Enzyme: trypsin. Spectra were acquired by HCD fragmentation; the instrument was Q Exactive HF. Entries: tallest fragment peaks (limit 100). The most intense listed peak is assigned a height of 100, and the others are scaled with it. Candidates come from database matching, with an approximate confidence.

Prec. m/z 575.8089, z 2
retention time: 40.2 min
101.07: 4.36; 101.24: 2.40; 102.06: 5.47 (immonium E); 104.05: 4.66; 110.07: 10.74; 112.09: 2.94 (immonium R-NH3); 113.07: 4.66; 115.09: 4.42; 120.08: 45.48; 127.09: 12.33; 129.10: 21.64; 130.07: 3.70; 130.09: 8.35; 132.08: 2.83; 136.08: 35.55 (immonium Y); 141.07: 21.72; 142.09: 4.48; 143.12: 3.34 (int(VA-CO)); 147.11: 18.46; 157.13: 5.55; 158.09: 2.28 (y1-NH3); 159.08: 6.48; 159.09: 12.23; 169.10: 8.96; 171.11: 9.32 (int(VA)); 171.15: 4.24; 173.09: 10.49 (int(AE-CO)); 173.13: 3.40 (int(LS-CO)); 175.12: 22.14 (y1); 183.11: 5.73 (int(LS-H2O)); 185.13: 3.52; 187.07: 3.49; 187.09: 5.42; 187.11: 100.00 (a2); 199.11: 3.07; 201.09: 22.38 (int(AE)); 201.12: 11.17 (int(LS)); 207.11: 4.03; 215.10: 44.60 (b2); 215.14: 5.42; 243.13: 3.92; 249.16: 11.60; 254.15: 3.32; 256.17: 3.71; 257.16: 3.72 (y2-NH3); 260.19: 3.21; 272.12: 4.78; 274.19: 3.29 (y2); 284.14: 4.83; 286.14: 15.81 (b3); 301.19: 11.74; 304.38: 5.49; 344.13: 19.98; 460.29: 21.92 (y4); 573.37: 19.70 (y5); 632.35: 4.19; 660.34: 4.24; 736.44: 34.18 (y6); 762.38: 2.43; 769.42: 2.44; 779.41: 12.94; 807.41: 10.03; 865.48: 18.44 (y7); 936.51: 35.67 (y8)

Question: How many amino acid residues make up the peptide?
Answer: The peptide is 10 residues long.

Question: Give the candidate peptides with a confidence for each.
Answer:
  DVAEYLSVVR, probability 0.99